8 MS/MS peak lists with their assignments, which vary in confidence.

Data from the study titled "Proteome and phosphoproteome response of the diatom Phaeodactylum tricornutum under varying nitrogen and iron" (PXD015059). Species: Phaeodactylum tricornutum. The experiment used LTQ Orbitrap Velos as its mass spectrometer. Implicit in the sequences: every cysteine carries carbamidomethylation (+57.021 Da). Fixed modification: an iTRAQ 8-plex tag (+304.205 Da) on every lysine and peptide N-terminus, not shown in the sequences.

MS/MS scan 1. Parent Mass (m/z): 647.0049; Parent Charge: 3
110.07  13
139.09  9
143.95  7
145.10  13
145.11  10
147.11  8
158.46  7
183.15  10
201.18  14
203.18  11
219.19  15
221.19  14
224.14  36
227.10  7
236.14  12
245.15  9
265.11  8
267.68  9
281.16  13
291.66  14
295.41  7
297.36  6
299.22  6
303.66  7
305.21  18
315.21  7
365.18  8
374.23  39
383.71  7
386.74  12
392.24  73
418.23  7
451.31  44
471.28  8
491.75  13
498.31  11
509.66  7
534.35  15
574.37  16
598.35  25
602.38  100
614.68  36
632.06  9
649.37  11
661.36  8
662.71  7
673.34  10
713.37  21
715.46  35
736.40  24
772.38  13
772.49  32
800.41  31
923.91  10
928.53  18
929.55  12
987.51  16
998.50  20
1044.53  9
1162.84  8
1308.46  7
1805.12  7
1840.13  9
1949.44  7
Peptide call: SPLLGSS[+79.9663]LSDM[+15.9949]K
Estimated confidence: 65%
Close rivals: SPLLGS[+79.9663]SLSDM[+15.9949]K, probability 35%
Same sequence; the site is what is uncertain.
Interpreted peaks (first sequence): 451.31 is y1, 598.35 is y2, 713.37 is y3, 800.41 is y4, 392.24 is b1, 602.38 is b3, 715.46 is b4, 772.49 is b5, 534.35 is y2-CH4SO, 649.37 is y3-CH4SO, 736.40 is y4-CH4SO, 491.75 is y6-H3PO4²⁺, 471.28 is b2-H2O, 928.53 is b7-H3PO4, 574.37 is a3, 305.21 is tag ion, 929.55 is b7-H3PO4 M+1

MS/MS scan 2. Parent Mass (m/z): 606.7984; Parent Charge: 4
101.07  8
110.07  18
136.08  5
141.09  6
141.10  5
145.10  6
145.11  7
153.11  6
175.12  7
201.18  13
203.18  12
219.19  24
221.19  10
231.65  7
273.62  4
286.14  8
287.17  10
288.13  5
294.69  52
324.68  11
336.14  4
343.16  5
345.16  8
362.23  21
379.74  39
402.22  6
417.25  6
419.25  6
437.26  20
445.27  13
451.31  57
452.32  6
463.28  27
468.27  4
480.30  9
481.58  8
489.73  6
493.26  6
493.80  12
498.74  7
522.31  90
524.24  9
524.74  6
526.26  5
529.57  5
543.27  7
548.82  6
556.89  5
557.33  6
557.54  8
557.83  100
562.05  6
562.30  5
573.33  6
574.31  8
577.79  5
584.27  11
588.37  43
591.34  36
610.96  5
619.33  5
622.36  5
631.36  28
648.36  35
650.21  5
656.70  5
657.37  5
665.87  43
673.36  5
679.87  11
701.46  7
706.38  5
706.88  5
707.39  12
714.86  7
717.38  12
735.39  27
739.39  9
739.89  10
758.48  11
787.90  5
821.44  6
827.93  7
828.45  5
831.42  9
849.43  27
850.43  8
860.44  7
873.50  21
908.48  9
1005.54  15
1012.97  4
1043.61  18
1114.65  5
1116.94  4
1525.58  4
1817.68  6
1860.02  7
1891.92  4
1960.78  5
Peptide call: GTQGSNM[+15.9949]S[+79.9663]FAGIDGLHK
Estimated confidence: 99%
Backbone bonds with an ion: 16 of 16
Residues the ladder does not order: none
Interpreted peaks: 451.31 is y1, 588.37 is y2, 294.69 is y2²⁺, 701.46 is y3, 758.48 is y4, 379.74 is y4²⁺, 873.50 is y5, 437.26 is y5²⁺, 493.80 is y6²⁺, 1043.61 is y7, 522.31 is y7²⁺, 1114.65 is y8, 557.83 is y8²⁺, 631.36 is y9²⁺, 714.86 is y10²⁺, 362.23 is b1, 463.28 is b2, 591.34 is b3, 648.36 is b4, 735.39 is b5, 849.43 is b6, 548.82 is y8-H2O²⁺, 622.36 is y9-H2O²⁺, 665.87 is y10-H3PO4²⁺, 739.39 is y11-H3PO4²⁺, 445.27 is b2-H2O, 573.33 is b3-H2O, 574.31 is b3-NH3, 717.38 is b5-H2O, 831.42 is b6-H2O, 707.39 is a5, 821.44 is a6, 286.14 is int. GID, 343.16 is int. GIDG, 101.07 is imm(Q), 110.07 is imm(H), 452.32 is y1 M+1, 739.89 is y11-H3PO4²⁺ M+1, 850.43 is b6 M+1

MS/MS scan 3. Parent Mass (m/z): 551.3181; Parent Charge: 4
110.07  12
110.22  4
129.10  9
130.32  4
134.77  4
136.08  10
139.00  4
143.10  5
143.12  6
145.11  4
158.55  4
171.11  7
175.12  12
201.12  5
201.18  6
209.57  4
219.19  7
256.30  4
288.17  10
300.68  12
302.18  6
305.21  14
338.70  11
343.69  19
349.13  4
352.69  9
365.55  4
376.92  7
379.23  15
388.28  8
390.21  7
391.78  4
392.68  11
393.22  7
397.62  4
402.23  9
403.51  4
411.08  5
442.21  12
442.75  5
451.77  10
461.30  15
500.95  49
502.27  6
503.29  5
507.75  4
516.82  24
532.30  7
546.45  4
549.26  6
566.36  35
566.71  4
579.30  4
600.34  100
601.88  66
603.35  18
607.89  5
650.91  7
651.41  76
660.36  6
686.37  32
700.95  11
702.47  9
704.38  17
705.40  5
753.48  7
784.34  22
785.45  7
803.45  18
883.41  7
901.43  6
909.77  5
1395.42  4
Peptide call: S[+79.9663]ASATVVAVKPIGASR
Estimated confidence: 60%
Close rivals: SAS[+79.9663]ATVVAVKPIGASR, probability 40%
Same sequence; the site is what is uncertain.
Interpreted peaks (first sequence): 175.12 is y1, 390.21 is y4, 503.29 is y5, 600.34 is y6, 300.68 is y6²⁺, 516.82 is y7²⁺, 566.36 is y8²⁺, 601.88 is y9²⁺, 651.41 is y10²⁺, 700.95 is y11²⁺, 901.43 is b6, 532.30 is b3-H3PO4, 704.38 is b5-H3PO4, 784.34 is b5-H2O, 803.45 is b6-H3PO4, 883.41 is b6-H2O, 143.12 is int. VA-CO, 171.11 is int. VA, 201.12 is int. TV, 702.47 is int. VAVK, 305.21 is tag ion

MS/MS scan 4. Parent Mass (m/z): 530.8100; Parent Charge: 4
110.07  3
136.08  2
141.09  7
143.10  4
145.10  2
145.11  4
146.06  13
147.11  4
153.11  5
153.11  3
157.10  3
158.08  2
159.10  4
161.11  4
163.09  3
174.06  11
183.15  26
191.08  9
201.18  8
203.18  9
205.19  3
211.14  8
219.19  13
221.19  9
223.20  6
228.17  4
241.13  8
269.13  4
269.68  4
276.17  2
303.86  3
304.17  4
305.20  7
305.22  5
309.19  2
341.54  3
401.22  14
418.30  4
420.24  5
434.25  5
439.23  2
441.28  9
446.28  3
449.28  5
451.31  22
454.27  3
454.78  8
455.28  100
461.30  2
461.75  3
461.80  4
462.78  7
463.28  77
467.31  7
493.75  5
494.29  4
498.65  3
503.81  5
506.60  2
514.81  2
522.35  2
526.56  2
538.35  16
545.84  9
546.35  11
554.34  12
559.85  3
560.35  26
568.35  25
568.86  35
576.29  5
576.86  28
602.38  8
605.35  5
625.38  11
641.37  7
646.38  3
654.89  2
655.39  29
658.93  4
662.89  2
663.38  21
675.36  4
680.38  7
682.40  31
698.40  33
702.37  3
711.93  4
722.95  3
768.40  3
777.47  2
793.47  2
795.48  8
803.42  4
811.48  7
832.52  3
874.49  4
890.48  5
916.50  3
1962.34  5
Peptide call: none found

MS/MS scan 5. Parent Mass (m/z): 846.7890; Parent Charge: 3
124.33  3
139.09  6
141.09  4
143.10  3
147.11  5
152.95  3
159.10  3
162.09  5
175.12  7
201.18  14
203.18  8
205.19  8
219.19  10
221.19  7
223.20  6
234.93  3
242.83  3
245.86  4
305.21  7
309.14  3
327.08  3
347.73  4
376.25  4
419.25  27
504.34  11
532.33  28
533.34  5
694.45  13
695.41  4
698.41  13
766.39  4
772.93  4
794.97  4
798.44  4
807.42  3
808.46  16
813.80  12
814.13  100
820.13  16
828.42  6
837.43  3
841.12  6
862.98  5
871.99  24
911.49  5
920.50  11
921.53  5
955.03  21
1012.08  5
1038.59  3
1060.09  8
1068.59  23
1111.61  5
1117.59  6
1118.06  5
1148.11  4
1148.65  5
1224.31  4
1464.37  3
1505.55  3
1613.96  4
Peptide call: no reliable match

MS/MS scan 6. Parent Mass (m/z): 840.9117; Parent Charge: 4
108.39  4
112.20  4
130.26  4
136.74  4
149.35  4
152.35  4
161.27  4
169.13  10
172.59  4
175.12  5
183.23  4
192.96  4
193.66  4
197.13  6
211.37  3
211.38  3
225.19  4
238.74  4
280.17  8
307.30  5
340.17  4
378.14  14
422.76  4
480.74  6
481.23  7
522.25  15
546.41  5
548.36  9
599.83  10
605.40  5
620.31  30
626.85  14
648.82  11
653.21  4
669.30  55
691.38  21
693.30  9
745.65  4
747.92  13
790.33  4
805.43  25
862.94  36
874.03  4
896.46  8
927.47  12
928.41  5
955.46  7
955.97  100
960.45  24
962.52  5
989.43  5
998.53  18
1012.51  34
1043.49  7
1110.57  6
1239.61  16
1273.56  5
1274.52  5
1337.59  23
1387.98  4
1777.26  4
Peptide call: not identified

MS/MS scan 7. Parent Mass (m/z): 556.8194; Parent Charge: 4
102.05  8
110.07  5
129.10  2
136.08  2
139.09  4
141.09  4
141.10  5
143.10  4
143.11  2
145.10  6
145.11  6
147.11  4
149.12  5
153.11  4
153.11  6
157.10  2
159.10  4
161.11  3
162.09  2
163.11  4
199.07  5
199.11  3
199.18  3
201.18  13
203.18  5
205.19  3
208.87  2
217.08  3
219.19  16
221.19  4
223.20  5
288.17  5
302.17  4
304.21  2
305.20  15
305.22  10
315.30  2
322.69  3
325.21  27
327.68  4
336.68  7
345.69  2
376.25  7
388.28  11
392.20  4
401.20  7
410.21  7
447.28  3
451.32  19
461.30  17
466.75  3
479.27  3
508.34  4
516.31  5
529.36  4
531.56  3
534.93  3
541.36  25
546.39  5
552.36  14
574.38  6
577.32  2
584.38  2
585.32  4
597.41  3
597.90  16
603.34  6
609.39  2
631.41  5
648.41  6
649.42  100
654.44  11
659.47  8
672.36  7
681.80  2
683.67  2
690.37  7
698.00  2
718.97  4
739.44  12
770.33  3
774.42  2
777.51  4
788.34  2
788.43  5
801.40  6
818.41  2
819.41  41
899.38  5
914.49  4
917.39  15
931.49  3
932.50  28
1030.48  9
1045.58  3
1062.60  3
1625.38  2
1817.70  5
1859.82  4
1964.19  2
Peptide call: AAS[+79.9663]SSELLKPTK
Estimated confidence: 85%
Close rivals: AASS[+79.9663]SELLKPTK, probability 15%
Same sequence; the site is what is uncertain.
Backbone bonds with an ion: 9 of 11
Residues the ladder does not order: S3-S5
Interpreted peaks (first sequence): 451.32 is y1, 552.36 is y2, 649.42 is y3, 325.21 is y3²⁺, 541.36 is y4²⁺, 597.90 is y5²⁺, 654.44 is y6²⁺, 718.97 is y7²⁺, 376.25 is b1, 447.28 is b2, 788.34 is b5, 917.39 is b6, 1030.48 is b7, 788.43 is b9²⁺, 631.41 is y3-H2O, 516.31 is b3-H3PO4, 603.34 is b4-H3PO4, 690.37 is b5-H3PO4, 770.33 is b5-H2O, 819.41 is b6-H3PO4, 899.38 is b6-H2O, 932.50 is b7-H3PO4, 1045.58 is b8-H3PO4, 739.44 is b9-H3PO4²⁺, 199.07 is int. SE-H2O, 199.11 is int. PT, 217.08 is int. SE, 546.39 is int. LK, 659.47 is int. LLK, 102.05 is imm(E), 305.22 is tag ion

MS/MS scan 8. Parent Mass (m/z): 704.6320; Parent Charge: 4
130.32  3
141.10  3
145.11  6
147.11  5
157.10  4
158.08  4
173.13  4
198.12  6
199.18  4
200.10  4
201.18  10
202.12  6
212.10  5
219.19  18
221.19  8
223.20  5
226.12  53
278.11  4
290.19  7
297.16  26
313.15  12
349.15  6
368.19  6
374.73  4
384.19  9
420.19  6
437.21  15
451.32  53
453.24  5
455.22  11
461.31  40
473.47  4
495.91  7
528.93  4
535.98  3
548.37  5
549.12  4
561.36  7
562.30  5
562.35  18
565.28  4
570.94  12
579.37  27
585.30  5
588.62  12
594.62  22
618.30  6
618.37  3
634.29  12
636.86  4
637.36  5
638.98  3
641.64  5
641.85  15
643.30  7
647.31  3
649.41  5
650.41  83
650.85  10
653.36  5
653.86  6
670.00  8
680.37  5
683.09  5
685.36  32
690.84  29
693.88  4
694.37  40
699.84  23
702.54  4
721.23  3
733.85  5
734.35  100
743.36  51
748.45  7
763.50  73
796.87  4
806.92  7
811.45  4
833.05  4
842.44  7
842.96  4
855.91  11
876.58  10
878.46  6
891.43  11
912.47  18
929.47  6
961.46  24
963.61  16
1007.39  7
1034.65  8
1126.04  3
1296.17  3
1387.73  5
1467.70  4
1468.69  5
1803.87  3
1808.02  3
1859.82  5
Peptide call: RPPM[+15.9949]AGS[+79.9663]TSISPQAASIIAQK
Estimated confidence: 40%
Close rivals: RPPM[+15.9949]AGSTS[+79.9663]ISPQAASIIAQK, probability 30%; RPPM[+15.9949]AGST[+79.9663]SISPQAASIIAQK, probability 25%
Same sequence; the site is what is uncertain.
Interpreted peaks (first sequence): 451.32 is y1, 579.37 is y2, 290.19 is y2²⁺, 650.41 is y3, 763.50 is y4, 876.58 is y5, 963.61 is y6, 1034.65 is y7, 461.31 is b1, 643.30 is b9²⁺, 699.84 is b10²⁺, 743.36 is b11²⁺, 855.91 is b13²⁺, 891.43 is b14²⁺, 561.36 is y2-H2O, 562.35 is y2-NH3, 634.29 is b9-H2O²⁺, 650.85 is b10-H3PO4²⁺, 690.84 is b10-H2O²⁺, 1387.73 is b11-H3PO4, 1467.70 is b11-H2O, 1468.69 is b11-NH3, 694.37 is b11-H3PO4²⁺, 734.35 is b11-H2O²⁺, 806.92 is b13-H3PO4²⁺, 842.44 is b14-H3PO4²⁺, 961.46 is b16-H2O²⁺, 198.12 is int. PQ-CO, 200.10 is int. QA, 226.12 is int. PQ, 297.16 is int. PQA, 313.15 is int. SPQ, 368.19 is int. PQAA, 384.19 is int. SPQA, 455.22 is int. PQAAS, 842.96 is b14-H3PO4²⁺ M+1